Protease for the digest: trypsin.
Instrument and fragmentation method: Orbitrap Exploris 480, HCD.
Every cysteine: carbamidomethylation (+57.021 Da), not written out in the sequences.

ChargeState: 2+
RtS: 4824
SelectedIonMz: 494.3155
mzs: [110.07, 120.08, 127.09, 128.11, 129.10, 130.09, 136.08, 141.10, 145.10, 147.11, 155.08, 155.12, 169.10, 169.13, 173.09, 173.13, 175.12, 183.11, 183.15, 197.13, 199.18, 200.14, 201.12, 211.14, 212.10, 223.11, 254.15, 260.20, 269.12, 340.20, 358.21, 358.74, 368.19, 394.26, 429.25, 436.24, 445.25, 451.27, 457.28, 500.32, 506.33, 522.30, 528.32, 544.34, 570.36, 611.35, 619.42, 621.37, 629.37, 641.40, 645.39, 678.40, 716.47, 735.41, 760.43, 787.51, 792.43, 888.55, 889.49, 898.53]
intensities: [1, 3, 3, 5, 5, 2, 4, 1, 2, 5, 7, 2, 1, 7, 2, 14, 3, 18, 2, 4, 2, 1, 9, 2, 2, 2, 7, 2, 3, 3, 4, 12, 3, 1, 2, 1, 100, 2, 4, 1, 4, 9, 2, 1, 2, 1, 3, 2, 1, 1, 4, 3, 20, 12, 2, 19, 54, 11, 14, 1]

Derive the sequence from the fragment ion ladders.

The precursor sits at m/z 494.3155 with charge 2+, so the neutral mass is 986.616 Da.

Series: y; read from: C-terminus; start: water plus a proton (19.018):
y1 147.11: +128.09 = K
y2 260.20: +113.09 = L/I
y4 506.33: +246.13 = a mass that would fit F + V
y5 619.42: +113.09 = L/I
y6 716.47: +97.05 = P
y7 787.51: +71.04 = A
y8 888.55: +101.04 = T
Between the last y ion and the whole peptide (MH+): 99.07 = V

From the N-terminus, the b series, with one proton (1.007) as its origin:
b2 201.12: +200.11 = a mass that would fit L/I + S, or T + V
b? 629.37: +428.25 = a gap, not read here
Mass difference, last b ion to MH+ minus H2O: 340.24 = a gap, not read here

The complement of y 506.33 lies 147.07 from b 629.37: F
The complement of y 260.20 lies 99.06 from b 629.37: V

Sequence matched: VTAPLFVLK (theoretical mass 986.616 Da). Caveat: nothing in these steps tells L from I.

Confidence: 99%
Annotated peaks:
* 120.08 = Imm-F
* 129.10 = y1-H2O
* 130.09 = y1-NH3
* 147.11 = y1
* 173.13 = a2
* 183.11 = b2-H2O
* 201.12 = b2
* 254.15 = b3-H2O
* 260.20 = y2
* 358.21 = internal-PLF
* 358.74 = y6++
* 394.26 = y7++
* 457.28 = internal-PLFV
* 506.33 = y4
* 570.36 = internal-PLFVL
* 611.35 = b6-H2O
* 619.42 = y5
* 629.37 = b6
* 716.47 = y6
* 787.51 = y7
* 888.55 = y8